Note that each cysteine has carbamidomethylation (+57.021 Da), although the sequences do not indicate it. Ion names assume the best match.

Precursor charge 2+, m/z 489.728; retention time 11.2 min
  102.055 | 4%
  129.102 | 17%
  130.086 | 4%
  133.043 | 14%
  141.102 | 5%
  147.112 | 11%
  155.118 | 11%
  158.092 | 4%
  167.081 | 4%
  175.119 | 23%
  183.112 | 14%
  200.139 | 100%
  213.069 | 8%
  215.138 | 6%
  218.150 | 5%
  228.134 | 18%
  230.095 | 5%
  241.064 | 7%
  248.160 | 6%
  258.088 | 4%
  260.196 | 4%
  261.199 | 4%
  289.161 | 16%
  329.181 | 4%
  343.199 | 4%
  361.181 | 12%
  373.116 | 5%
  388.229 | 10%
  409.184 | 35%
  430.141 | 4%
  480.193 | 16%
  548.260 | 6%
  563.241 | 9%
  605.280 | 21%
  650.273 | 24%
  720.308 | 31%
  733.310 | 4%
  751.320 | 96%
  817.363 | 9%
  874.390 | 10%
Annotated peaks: 175.12 (y1 +R), 361.18 (y3 +AD), 563.24 (y5 +SD), 650.27 (y6 +S), 751.32 (y7 +T), 228.13 (b2 +NI), 329.18 (b3 +T), 158.09 (y1-NH3), 230.10 (y4-NH3²⁺), 733.31 (y7-H2O), 200.14 (a2), 215.14 (internal IT)
Sequence: NITSSDADR
Estimated confidence: very high, 99%
Close rivals: none in contention
Calculated mass: 977.4414 Da
Matched intensity: 51%
Bond coverage: 5 of 8
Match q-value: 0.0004
From protein: Fe2OG dioxygenase domain-containing protein (AXG93_4689s1130, A0A176WKE4)
Position in protein: 63-71
Species: Marchantia polymorpha
Neutral mass: 977.441 Da

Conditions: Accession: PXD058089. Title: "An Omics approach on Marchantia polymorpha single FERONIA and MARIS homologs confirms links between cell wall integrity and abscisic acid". Species: Marchantia polymorpha. Sample conditions: run type: fraction series; material: thallus with rhizoids; pooled conditions: Tak-1, Tak-2, Mpfer-1, Mpmri-1; extract: strong cation exchange fractionation; fraction: SCX fraction 5. The enzyme used for digestion was trypsin. Spectra from Q Exactive Plus, fragmentation method HCD.